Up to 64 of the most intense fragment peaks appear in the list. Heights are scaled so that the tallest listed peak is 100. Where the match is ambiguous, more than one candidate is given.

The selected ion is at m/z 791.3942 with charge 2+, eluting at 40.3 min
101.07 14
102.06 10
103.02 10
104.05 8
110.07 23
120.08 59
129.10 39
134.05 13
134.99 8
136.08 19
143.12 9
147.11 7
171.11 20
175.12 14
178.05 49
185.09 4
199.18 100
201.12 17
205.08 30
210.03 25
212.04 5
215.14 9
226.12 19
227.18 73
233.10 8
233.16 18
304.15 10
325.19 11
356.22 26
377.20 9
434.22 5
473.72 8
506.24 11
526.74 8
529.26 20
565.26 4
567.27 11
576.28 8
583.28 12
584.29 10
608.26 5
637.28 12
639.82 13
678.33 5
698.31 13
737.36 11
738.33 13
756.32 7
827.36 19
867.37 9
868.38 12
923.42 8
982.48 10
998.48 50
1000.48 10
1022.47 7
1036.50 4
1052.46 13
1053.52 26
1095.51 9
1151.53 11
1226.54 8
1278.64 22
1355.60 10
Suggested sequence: LLEMNLMHAPQVAD (prob. 0.99)
Modifications: none
Elemental formula: C68H112N18O21S2
Error: +3.0 ppm
Explained intensity: 48%
Protein: Clathrin heavy chain 1 (CLTC, Q00610)
Protein's organism: Homo sapiens
Neutral mass: 1580.774 Da
Residues the ladder does not order: M4-M7, P10-Q11
Fragment assignments: y1+ +D = 134.05, y2+ +A = 205.08, y3+ +V = 304.15, y5+ +PQ = 529.26, y7+ +HA = 737.36, y12+ = 1355.60, b2+ +LL = 227.18, b3+ +E = 356.22, b8+ = 982.48, b9+ +A = 1053.52, b11+ +PQ = 1278.64, b11++ = 639.82, y6-NH3+ = 583.28, b9-NH3+ = 1036.50, b10-NH3++ = 567.27, a2+ = 199.18, int. VA-CO = 143.12, int. VA = 171.11, int. PQ = 226.12, int. PQV = 325.19, int. HAPQ = 434.22, Q immonium = 101.07, E immonium = 102.06, M immonium = 104.05, H immonium = 110.07

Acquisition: Sample organism: Homo sapiens. Sample conditions: strain: HUVEC; material: endothelial cell lysate immunoprecipitate; treatment: VEGF; time: 10 min; extract: control IP (mouse IgG); method: nanoLC-MS/MS Q Exactive, label-free DDA. Fragmentation method: HCD.